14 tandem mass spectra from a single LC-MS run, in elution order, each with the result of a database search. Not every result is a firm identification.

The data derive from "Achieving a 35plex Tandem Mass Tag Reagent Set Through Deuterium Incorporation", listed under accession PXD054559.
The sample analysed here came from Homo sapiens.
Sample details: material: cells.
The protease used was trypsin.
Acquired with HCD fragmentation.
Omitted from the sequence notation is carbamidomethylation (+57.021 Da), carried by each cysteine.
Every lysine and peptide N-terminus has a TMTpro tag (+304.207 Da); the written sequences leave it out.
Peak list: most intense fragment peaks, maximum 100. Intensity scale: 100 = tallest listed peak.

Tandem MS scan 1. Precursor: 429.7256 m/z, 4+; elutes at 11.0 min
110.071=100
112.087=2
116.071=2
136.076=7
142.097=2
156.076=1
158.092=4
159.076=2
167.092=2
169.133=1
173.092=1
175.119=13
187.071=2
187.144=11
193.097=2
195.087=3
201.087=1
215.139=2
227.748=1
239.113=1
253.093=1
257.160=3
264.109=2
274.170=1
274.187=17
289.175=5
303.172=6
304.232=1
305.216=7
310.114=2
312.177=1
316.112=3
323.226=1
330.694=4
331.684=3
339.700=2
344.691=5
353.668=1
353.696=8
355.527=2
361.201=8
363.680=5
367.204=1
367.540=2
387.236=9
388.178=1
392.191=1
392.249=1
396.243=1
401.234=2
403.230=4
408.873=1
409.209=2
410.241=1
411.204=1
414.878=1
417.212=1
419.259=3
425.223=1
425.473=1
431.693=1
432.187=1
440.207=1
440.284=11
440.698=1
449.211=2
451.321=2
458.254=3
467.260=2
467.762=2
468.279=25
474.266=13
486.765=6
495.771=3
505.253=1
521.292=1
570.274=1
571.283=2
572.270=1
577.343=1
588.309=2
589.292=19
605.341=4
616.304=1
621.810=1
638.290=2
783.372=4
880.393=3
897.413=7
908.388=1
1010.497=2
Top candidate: YHTINGHN[Deamidated]AEVR
How sure: confident
Modified residues: deamidation on N8
Theoretical neutral mass: 1714.8712 Da
Precursor error: +1.2 ppm
Cleavages seen: 11 of 11
Measured neutral mass: 1714.873 Da
Order not shown by the fragments: none
Ion assignments:
110.071 H immonium
468.279 b1
589.292 y5
274.187 y2
474.266 y4
175.119 y1
187.144 int TI-CO
440.284 a1
353.696 b3++
305.216 cleaved tag
136.076 Y immonium
897.413 y8
486.765 b6-H2O++
303.172 b2++
363.680 y6++
344.691 b3-H2O++
403.230 y3
158.092 y1-NH3
783.372 y7
605.341 b2
495.771 b6++
257.160 y2-NH3
316.112 int N[Deamidated]AE
458.254 b5-H2O++
195.087 int GH
880.393 y8-NH3
167.092 int GH-CO
449.211 y8++
571.283 y5-H2O
215.139 int TI
467.762 b5++ M+1
467.260 b5++
1010.497 y9
159.076 int N[Deamidated]A-CO
187.071 int N[Deamidated]A
401.234 b4-H2O++
112.087 R-NH3 immonium
310.114 int GHN[Deamidated]
425.223 precursor-H2O++++
253.093 int HN[Deamidated]
440.698 y8-NH3++
414.878 b8+++
392.191 y7++
425.473 precursor-H2O++++ M+1
572.270 y5-NH3
577.343 a2
239.113 int HT
173.092 int AE-CO
440.207 y8-H2O++
410.241 b4++
621.810 b8++
201.087 int AE

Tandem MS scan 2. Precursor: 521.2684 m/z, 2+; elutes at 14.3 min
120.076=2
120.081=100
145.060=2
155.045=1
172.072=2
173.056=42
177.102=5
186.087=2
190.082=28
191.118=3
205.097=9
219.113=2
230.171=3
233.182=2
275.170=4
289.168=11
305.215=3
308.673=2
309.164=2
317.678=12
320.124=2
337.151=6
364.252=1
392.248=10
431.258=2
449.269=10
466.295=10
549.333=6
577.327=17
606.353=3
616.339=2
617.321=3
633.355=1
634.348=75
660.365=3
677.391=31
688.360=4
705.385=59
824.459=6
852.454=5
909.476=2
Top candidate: SGQGAFGN
How sure: confident
Modified residues: only the fixed ones
Theoretical neutral mass: 1040.5212 Da
Precursor error: +1.0 ppm
Cleavages seen: 7 of 7
Measured neutral mass: 1040.522 Da
Order not shown by the fragments: none
Ion assignments:
120.081 F immonium
634.348 b4
705.385 b5
173.056 y2-NH3
677.391 a5
190.082 y2
577.327 b3
449.269 b2
392.248 b1
205.097 int FG
824.459 a6
549.333 a3
337.151 y3
852.454 b6
177.102 int FG-CO
688.360 b5-NH3
617.321 b4-NH3
606.353 a4
305.215 cleaved tag
191.118 int AF-CO
320.124 y3-NH3
431.258 b2-H2O
186.087 int GQ
172.072 y2-H2O
909.476 b7
616.339 b4-H2O
219.113 int AF
364.252 a1

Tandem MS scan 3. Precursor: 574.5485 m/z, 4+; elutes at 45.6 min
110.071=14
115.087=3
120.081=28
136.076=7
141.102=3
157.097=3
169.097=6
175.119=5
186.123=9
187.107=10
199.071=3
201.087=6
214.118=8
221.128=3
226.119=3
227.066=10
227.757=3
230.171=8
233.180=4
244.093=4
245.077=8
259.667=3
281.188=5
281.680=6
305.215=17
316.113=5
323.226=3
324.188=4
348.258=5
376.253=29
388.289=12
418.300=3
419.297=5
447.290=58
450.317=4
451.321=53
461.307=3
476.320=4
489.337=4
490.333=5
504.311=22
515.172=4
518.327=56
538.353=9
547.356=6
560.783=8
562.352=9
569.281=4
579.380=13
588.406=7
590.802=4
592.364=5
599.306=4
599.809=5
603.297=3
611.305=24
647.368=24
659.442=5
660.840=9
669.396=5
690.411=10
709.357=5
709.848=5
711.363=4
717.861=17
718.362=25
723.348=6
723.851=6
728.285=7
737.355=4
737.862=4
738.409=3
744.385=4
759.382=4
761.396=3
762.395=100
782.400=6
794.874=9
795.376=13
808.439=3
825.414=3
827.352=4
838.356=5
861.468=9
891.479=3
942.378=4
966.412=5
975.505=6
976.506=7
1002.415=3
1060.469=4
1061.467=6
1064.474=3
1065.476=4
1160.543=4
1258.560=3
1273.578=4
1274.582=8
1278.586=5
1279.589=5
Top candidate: AAAEDVNVTFEDQQK and a sodium ion in place of a proton (+21.982 Da), position not fixed by the fragments
How sure: probable
Measured neutral mass: 2294.165 Da
Ion assignments:
762.395 b5
447.290 b2
518.327 b3
451.321 y1
376.253 b1
120.081 F immonium
718.362 y9++ M+1
647.368 b4
611.305 y7++
305.215 cleaved tag
717.861 y9++
579.380 y2
690.411 y3-NH3
227.066 int ED-H2O
562.352 y2-NH3
660.840 y8++
186.123 int VN-CO
861.468 b6
245.077 int ED
560.783 y6++
214.118 int VN
976.506 b7 M+1
201.087 int AE
975.505 b7
281.680 y2-NH3++
490.333 a3
316.113 int AED
348.258 a1
419.297 a2
709.357 y9-NH3++
744.385 b5-H2O
244.093 int DQ
515.172 int TFE[Cation:Na]D

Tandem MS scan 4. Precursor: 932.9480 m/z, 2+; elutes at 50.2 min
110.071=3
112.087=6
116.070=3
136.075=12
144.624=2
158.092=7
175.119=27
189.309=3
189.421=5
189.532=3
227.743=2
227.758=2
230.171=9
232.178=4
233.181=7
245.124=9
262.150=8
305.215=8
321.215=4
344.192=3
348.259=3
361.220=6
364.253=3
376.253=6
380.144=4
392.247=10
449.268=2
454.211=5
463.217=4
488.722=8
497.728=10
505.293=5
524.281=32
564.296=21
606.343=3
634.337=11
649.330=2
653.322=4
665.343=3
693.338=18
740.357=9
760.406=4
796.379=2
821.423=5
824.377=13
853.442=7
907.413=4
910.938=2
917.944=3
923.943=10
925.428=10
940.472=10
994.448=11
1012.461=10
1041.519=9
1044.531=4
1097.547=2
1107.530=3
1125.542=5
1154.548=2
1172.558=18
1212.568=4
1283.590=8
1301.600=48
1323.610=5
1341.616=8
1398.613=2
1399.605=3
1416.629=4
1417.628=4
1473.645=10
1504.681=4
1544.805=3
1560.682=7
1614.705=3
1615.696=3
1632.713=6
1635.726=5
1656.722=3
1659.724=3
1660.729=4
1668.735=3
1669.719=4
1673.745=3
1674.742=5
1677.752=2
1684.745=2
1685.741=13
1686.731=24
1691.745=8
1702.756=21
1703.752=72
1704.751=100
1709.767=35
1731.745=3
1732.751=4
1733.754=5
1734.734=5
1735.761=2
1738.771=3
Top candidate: SGDEMTSLSEYVSR
How sure: confident
Modified residues: only the fixed ones
Theoretical neutral mass: 1863.8845 Da
Precursor error: -1.6 ppm
Cleavages seen: 13 of 13
Measured neutral mass: 1863.881 Da
Order not shown by the fragments: none
Ion assignments:
1301.600 y11
524.281 y4
175.119 y1
564.296 b3
693.338 b4
1172.558 y10
824.377 b5
136.075 Y immonium
994.448 b7-H2O
392.247 b1
940.472 y8
923.943 precursor-H2O++
1012.461 b7
925.428 b6
1473.645 y13
245.124 y2-NH3
740.357 y6
1041.519 y9
262.150 y2
1283.590 y11-H2O
305.215 cleaved tag
1341.616 b10
853.442 y7
158.092 y1-NH3
112.087 R-NH3 immonium
361.220 y3
1125.542 b8
1323.610 b10-H2O
1417.628 y12 M+1
380.144 int SEY
1416.629 y12
653.322 y5
1504.681 b11
1212.568 b9
907.413 b6-H2O
344.192 y3-NH3
1399.605 y12-NH3
1107.530 b8-H2O
665.343 a4
364.253 a1
1398.613 y12-H2O
1097.547 a8
449.268 b2
1154.548 y10-H2O
796.379 a5

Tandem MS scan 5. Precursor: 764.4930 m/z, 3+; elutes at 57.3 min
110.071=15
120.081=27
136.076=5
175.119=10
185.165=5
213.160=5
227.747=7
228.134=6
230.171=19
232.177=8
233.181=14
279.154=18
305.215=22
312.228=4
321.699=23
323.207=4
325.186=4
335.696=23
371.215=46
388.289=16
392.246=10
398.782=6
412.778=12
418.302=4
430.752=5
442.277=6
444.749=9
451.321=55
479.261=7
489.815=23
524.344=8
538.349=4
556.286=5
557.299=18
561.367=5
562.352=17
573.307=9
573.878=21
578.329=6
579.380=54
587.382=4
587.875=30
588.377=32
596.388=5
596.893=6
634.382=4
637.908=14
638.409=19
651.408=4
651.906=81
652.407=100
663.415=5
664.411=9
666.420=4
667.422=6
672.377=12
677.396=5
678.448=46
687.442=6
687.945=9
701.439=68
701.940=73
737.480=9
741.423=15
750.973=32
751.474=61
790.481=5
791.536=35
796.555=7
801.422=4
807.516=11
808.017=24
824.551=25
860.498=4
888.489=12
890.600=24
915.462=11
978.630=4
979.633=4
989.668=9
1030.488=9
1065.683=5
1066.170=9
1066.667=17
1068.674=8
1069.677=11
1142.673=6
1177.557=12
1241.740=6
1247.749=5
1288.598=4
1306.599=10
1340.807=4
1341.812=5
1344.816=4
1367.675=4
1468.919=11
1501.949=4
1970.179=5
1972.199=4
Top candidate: SKPGPVQVVLVQK
How sure: confident
Modified residues: only the fixed ones
Theoretical neutral mass: 2290.4558 Da
Precursor error: +0.6 ppm
Cleavages seen: 10 of 12
Measured neutral mass: 2290.457 Da
Order not shown by the fragments: P3-G4, P5-V6
Ion assignments:
652.407 b7++ M+1
651.906 b7++
701.940 b8++ M+1
701.439 b8++
451.321 y1
579.380 y2
678.448 y3
791.536 y4
588.377 b6++ M+1
750.973 b9++
587.875 b6++
824.551 b2
890.600 y5
489.815 b4++
305.215 cleaved tag
562.352 y2-NH3
412.778 b2++
807.516 b10++
392.246 b1
989.668 y6
479.261 int PGPVQ
796.555 a2
578.329 int PGPVQV
561.367 y2-H2O
979.633 b4 M+1
978.630 b4
312.228 int VVL
325.186 int PVQ
587.382 int KPG

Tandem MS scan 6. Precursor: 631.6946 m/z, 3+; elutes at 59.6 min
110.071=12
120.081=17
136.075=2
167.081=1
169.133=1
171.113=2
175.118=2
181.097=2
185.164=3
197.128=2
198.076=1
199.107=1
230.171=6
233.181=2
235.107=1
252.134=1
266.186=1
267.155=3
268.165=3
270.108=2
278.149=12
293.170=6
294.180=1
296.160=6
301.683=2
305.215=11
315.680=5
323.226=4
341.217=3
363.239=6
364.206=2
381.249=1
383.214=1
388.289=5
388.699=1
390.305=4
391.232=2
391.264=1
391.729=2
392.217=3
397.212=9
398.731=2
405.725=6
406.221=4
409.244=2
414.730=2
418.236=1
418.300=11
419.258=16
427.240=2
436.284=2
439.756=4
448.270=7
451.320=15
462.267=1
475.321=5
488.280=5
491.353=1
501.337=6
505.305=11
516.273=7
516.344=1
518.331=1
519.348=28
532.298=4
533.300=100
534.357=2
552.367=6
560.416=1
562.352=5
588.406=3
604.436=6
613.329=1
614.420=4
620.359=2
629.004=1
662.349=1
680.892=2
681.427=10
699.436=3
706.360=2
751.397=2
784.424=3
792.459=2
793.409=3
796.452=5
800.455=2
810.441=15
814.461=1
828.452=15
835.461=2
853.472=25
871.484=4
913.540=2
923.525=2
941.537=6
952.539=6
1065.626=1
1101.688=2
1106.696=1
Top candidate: no reliable match
Measured neutral mass: 1892.062 Da

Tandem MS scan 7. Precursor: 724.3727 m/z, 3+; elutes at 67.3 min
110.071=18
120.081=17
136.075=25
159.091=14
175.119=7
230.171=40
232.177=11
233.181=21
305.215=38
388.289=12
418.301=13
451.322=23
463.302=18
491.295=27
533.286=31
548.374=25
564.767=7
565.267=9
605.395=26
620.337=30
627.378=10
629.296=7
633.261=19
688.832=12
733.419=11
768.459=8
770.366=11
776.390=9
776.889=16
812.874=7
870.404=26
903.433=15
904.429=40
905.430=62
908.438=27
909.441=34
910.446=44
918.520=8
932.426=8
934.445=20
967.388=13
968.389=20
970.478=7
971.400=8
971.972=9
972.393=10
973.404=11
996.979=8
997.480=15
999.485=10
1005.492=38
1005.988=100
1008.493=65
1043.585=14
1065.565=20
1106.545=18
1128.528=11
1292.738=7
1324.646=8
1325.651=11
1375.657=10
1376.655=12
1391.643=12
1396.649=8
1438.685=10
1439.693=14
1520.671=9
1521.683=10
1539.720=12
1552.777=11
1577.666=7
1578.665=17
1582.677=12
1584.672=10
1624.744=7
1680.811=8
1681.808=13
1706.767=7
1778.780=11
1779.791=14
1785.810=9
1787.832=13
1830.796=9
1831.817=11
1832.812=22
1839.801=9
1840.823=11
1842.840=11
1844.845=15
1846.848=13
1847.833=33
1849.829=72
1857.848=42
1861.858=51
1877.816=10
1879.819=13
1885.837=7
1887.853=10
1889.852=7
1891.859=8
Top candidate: WELNSGDGAFYGPK + a sodium ion in place of a proton (+21.982 Da) (site open)
How sure: likely
Measured neutral mass: 2170.096 Da
Ion assignments:
305.215 cleaved tag
620.337 b2
491.295 b1
605.395 y3
136.075 Y immonium
548.374 y2
451.322 y1
463.302 a1
120.081 F immonium
776.889 y12++ M+1
1439.693 y11 M+1
1043.585 y7
159.091 W immonium
1681.808 y13 M+1
1325.651 y10 M+1
1128.528 b7
733.419 b3
1438.685 y11
776.390 y12++
768.459 y4
1324.646 y10
1680.811 y13

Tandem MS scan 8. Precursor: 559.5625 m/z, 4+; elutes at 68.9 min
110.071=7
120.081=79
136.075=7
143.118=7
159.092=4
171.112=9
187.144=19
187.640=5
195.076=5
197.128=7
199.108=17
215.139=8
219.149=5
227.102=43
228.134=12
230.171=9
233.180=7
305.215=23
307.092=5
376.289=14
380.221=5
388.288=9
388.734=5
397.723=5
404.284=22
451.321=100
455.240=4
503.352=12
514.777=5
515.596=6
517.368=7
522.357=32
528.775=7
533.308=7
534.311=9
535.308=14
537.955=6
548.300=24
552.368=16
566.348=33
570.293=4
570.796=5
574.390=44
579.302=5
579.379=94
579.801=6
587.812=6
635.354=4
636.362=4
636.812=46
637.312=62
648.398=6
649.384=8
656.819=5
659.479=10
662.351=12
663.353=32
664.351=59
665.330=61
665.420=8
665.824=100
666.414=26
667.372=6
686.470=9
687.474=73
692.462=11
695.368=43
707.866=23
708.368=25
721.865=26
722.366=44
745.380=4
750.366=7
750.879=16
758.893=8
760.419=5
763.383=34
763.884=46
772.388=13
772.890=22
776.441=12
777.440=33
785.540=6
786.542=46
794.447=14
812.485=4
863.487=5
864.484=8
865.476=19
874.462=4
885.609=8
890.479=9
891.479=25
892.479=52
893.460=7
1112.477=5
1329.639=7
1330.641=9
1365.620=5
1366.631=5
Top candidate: DREGFFTN[Deamidated]GLTLGAK
How sure: confident
Modified residues: deamidation on N8
Theoretical neutral mass: 2234.2192 Da
Precursor error: +0.7 ppm
Cleavages seen: 10 of 14
Measured neutral mass: 2234.221 Da
Order not shown by the fragments: D1-F5
Ion assignments:
451.321 y1
579.379 y3
120.081 F immonium
637.312 b8++ M+1
636.812 b8++
763.884 b11-H2O++ M+1
722.366 b10++ M+1
763.383 b11-H2O++
522.357 y2
721.865 b10++
305.215 cleaved tag
772.890 b11++ M+1
772.388 b11++
692.462 y4
1330.641 b9 M+1
528.775 b6++
1329.639 b9
579.801 b7++ M+1
570.796 b7-H2O++ M+1
579.302 b7++
455.240 b5++
745.380 b4-NH3
570.293 b7-H2O++

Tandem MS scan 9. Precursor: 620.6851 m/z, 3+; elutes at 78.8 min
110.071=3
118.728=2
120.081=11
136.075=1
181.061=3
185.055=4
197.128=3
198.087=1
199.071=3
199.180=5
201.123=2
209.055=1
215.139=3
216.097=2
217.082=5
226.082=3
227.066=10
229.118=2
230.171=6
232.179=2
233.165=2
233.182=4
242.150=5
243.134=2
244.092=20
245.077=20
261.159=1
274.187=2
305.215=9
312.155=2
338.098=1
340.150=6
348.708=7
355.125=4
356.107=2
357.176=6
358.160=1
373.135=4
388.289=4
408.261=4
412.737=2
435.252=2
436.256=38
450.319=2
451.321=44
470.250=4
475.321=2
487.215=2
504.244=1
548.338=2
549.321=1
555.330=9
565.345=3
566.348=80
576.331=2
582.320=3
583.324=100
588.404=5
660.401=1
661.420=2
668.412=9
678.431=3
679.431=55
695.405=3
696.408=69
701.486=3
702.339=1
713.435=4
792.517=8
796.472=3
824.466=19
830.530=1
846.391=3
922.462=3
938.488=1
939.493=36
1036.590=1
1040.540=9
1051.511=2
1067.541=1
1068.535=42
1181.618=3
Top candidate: MFLQDEIIDK
How sure: confident
Modified residues: only the fixed ones
Theoretical neutral mass: 1859.0360 Da
Precursor error: -1.3 ppm
Cleavages seen: 9 of 9
Measured neutral mass: 1859.033 Da
Order not shown by the fragments: none
Ion assignments:
583.324 b2
566.348 y2
696.408 b3
679.431 y3
451.321 y1
1068.535 b6
436.256 b1
939.493 b5
244.092 int QD
245.077 int DE
824.466 b4
120.081 F immonium
227.066 int DE-H2O
668.412 a3
555.330 a2
1040.540 a6
305.215 cleaved tag
792.517 y4
357.176 int LQD
340.150 int DEI-H2O
217.082 int DE-CO
242.150 int LQ
408.261 a1
373.135 int QDE
355.125 int QDE-H2O
215.139 int EI-CO
1181.618 b7
796.472 a4
922.462 b5-NH3
1051.511 b6-NH3
201.123 int ID-CO
243.134 int EI
661.420 y3-H2O
229.118 int ID
216.097 int QD-CO
233.165 int FL-CO
548.338 y2-H2O
504.244 int FLQD
358.160 int DEI
261.159 int FL
1036.590 y6
549.321 y2-NH3

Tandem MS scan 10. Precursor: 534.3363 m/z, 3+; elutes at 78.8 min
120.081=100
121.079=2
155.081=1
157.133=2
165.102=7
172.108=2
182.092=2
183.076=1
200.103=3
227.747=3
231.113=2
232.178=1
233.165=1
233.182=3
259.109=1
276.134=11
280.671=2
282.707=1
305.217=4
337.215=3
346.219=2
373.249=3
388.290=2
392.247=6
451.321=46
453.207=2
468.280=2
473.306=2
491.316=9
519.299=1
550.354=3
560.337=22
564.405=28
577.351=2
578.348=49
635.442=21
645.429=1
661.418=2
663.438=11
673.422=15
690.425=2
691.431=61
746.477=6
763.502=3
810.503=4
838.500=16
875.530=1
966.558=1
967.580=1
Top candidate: SVSLFQALK
How sure: confident
Modified residues: only the fixed ones
Theoretical neutral mass: 1599.9845 Da
Precursor error: +1.6 ppm
Cleavages seen: 8 of 8
Measured neutral mass: 1599.987 Da
Order not shown by the fragments: none
Ion assignments:
120.081 F immonium
691.431 b4
578.348 b3
451.321 y1
564.405 y2
560.337 b3-H2O
635.442 y3
838.500 b5
673.422 b4-H2O
663.438 a4
276.134 int FQ
491.316 b2
392.247 b1
746.477 y4-NH3
810.503 a5
305.217 cleaved tag
763.502 y4
550.354 a3
200.103 int QA
172.108 int QA-CO
473.306 b2-H2O
282.707 y2++
966.558 b6

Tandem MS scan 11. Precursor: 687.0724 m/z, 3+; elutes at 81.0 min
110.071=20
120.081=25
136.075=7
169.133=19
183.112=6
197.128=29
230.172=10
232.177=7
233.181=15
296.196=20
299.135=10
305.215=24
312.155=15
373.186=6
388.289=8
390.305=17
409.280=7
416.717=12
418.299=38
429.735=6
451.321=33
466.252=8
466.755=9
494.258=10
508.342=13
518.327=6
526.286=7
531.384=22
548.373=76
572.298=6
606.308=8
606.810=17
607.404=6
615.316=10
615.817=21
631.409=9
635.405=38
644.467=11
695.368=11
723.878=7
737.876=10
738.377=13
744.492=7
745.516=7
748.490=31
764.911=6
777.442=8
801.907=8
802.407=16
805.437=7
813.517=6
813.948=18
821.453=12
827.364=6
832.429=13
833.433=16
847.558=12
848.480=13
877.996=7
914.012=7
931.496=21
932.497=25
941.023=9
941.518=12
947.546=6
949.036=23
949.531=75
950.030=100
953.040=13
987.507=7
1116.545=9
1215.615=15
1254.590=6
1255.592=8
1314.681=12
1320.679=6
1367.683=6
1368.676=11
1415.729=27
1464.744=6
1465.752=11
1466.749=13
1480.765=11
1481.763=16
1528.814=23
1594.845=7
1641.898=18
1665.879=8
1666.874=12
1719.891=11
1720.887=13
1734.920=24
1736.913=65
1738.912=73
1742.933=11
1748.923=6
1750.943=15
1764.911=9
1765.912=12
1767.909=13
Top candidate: IIITVVEEQEQK with a sodium ion in place of a proton (+21.982 Da) (unlocalised)
How sure: probable
Measured neutral mass: 2058.195 Da
Ion assignments:
418.299 b1
451.321 y1
1415.729 y9
305.215 cleaved tag
1528.814 y10
531.384 b2
1641.898 y11
390.305 a1
1215.615 y7
1314.681 y8
821.453 y11++
644.467 b3
494.258 y5++
1116.545 y6
745.516 b4
987.507 y5
429.735 y4++
764.911 y10++

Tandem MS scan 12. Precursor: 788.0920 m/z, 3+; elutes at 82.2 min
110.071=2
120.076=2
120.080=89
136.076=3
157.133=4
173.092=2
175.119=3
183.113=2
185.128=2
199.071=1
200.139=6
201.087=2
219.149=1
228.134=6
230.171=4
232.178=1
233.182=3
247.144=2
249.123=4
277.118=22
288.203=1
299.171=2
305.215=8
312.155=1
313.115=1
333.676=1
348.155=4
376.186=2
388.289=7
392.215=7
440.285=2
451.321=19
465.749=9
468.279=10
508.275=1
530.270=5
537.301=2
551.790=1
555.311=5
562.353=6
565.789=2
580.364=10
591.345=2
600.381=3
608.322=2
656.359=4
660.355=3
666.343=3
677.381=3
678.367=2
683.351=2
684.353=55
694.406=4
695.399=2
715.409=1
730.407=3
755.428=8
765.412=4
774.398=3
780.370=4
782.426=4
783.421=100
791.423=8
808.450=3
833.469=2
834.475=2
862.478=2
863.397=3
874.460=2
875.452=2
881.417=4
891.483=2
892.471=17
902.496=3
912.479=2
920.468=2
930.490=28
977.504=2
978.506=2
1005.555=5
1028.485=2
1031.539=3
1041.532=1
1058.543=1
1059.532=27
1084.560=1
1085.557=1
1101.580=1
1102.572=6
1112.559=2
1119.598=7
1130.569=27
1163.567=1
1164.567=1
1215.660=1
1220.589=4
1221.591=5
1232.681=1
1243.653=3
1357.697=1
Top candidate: YSEVFEAINITN[Ammonia-loss]NEK
How sure: unlikely
Also possible: YSEVFEAINITNN[Ammonia-loss]EK [unlikely]
These differ only in where the modification sits.
Measured neutral mass: 2361.254 Da
Ion assignments (best match):
783.421 b4
120.080 F immonium
684.353 b3
930.490 b5
1130.569 b7
1059.532 b6
277.118 int FE
451.321 y1
892.471 y5
468.279 b1
580.364 y2
305.215 cleaved tag
755.428 a4
791.423 y4
1119.598 y7
562.353 y2-H2O
200.139 int IN-CO
228.134 int IN
1102.572 y7-NH3
1005.555 y6
555.311 b2
157.133 int AI-CO
348.155 int FEA
694.406 y3
656.359 a3
765.412 b4-H2O
249.123 int FE-CO
666.343 b3-H2O
902.496 a5
677.381 y3-NH3
1243.653 b8
136.076 Y immonium
1031.539 a6
774.398 y4-NH3
875.452 y5-NH3
874.460 y5-H2O
201.087 int EA
1112.559 b7-H2O
185.128 int AI
440.285 a1
247.144 int VF
537.301 b2-H2O
376.186 int EVF
299.171 int AIN
912.479 b5-H2O
173.092 int EA-CO
1357.697 b9
219.149 int VF-CO
551.790 y7-NH3++
1215.660 y8-NH3
199.071 int TN[Ammonia-loss]
1101.580 y7-H2O
1232.681 y8
313.115 int TN[Ammonia-loss]N
1041.532 b6-H2O
312.155 int ITN[Ammonia-loss]

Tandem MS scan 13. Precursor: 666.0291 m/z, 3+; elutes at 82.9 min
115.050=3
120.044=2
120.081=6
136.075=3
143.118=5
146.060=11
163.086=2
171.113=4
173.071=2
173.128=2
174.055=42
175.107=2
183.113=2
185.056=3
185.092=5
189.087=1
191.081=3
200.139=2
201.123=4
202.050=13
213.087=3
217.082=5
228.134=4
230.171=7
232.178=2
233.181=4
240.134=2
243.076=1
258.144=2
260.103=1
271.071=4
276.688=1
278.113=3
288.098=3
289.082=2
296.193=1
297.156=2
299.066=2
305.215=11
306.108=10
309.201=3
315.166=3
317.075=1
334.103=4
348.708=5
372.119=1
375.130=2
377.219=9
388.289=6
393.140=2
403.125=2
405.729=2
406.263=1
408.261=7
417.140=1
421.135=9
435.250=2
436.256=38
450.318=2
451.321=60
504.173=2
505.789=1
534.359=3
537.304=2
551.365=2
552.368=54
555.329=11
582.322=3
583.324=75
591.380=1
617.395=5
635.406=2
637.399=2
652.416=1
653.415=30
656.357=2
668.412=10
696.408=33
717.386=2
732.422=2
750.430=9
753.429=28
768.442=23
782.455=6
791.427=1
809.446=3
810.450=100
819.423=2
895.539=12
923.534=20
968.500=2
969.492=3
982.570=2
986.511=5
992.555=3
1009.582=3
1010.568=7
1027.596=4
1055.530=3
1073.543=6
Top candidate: MFIGGLSW[Dioxidation]DTTK
How sure: probable
Modified residues: dioxidation on W8
Theoretical neutral mass: 1995.0632 Da
Precursor error: +1.1 ppm
Cleavages seen: 11 of 11
Measured neutral mass: 1995.065 Da
Order not shown by the fragments: none
Ion assignments:
810.450 b5
583.324 b2
451.321 y1
552.368 y2
436.256 b1
696.408 b3
653.415 y3
753.429 b4
768.442 y4
923.534 b6
895.539 a6
305.215 cleaved tag
555.329 a2
668.412 a3
306.108 int SW[Dioxidation]
750.430 y4-H2O
421.135 int SW[Dioxidation]D
408.261 a1
1010.568 b7
1073.543 y6
782.455 a5
120.081 F immonium
217.082 int DT
143.118 int IG-CO
986.511 y5
334.103 int W[Dioxidation]D
201.123 int LS
228.134 int IGG
171.113 int IG
278.113 int SW[Dioxidation]-CO
288.098 int SW[Dioxidation]-H2O
315.166 int GGLS
534.359 y2-H2O
1055.530 y6-H2O
992.555 b7-H2O
115.050 int GG
969.492 y5-NH3
258.144 int GLS
403.125 int SW[Dioxidation]D-H2O
635.406 y3-H2O
968.500 y5-H2O
173.128 int LS-CO
240.134 int GLS-H2O
982.570 a7
183.113 int LS-H2O
276.688 y2++
189.087 int DT-CO

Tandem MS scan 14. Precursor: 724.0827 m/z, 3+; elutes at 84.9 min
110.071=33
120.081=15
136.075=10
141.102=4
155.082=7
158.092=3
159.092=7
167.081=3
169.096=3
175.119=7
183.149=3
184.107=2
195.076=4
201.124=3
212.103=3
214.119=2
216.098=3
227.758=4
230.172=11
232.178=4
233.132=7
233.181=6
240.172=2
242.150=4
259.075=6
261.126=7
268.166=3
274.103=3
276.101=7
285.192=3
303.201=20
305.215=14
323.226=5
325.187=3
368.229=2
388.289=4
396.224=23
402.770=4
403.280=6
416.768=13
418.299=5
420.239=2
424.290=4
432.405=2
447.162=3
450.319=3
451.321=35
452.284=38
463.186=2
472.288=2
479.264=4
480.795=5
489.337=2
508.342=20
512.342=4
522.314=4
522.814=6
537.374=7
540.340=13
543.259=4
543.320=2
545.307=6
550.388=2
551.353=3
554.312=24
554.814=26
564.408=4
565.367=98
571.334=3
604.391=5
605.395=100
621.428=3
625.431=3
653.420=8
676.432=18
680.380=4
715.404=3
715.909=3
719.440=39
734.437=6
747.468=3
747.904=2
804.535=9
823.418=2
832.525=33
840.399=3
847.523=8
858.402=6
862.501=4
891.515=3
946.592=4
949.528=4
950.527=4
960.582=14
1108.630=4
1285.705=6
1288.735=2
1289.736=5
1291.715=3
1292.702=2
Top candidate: FIPGLQM[Oxidation]LSDAAPGK isolated at M+1
How sure: confident
Modified residues: oxidation on M7
Theoretical neutral mass: 2168.2161 Da
Cleavages seen: 12 of 14
Measured neutral mass: 2169.226 Da (M+1 peak)
Order not shown by the fragments: P3-G4, M7-L8
Ion assignments:
605.395 y3
565.367 b2
719.440 b4
452.284 b1
451.321 y1
832.525 b5
396.224 int PGLQ
303.201 y3++
508.342 y2
676.432 y4
120.081 F immonium
960.582 b6
305.215 cleaved tag
804.535 a5
155.082 int PG
537.374 a2
261.126 int M[Oxidation]L
233.132 int M[Oxidation]L-CO
276.101 int QM[Oxidation]
1289.736 b9-H2O
242.150 int LQ
543.259 int PGLQM[Oxidation]
862.501 y6
950.527 y7 M+1
949.528 y7
424.290 a1
141.102 int AP-CO
268.166 int IPG
747.468 y5
274.103 int SDA
201.124 int LS
169.096 int AP
463.186 int M[Oxidation]LSD